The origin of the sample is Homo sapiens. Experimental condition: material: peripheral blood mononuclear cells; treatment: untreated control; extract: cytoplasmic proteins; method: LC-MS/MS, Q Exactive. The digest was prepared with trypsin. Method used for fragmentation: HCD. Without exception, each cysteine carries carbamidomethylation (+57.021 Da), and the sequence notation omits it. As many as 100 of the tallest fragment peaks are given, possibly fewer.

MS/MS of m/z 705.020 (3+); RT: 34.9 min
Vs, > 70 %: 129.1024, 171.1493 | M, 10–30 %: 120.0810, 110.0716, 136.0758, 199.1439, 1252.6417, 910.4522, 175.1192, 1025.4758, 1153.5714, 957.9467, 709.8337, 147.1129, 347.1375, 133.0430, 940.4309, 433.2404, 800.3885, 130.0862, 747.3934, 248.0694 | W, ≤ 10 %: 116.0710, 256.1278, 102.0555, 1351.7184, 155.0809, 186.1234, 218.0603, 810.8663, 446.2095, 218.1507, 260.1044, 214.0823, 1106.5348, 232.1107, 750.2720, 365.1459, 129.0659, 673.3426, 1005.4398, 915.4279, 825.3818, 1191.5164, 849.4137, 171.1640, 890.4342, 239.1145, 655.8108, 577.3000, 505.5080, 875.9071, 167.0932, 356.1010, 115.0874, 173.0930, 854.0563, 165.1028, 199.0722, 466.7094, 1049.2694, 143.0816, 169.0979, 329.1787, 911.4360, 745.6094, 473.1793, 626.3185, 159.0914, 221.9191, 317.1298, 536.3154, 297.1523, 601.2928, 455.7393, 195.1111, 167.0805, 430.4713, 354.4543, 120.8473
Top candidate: VVGCSCVVVKDYGKESQAK
Estimated confidence: very strong
Could also be: nothing close
Modifications: only the fixed ones; Matched intensity: 62%; Cleavages seen: 11 of 18; Residues the ladder does not order: G3-C4, S5-V7, G13-E15, S16-Q17
Labelled peaks:
* 102.0555 = imm E
* 129.1024 = y1-H2O
* 130.0862 = y1-NH3
* 133.0430 = imm C(cam)
* 136.0758 = imm Y
* 147.1129 = y1
* 171.1493 = a2
* 186.1234 = internal-GK
* 199.1439 = b2
* 218.0603 = internal-GC
* 218.1507 = y2
* 232.1107 = internal-CV-CO
* 248.0694 = internal-CS
* 260.1044 = internal-CV
* 329.1787 = y3-NH3
* 347.1375 = internal-SCV
* 433.2404 = y4
* 455.7393 = y8 2+
* 577.3000 = y10 2+
* 673.3426 = y6-NH3
* 747.3934 = y7
* 849.4137 = y15 2+
* 875.9071 = b16-NH3 2+
* 910.4522 = y8
* 957.9467 = y17 2+
* 1025.4758 = y9
* 1153.5714 = y10
* 1252.6417 = y11
* 1351.7184 = y12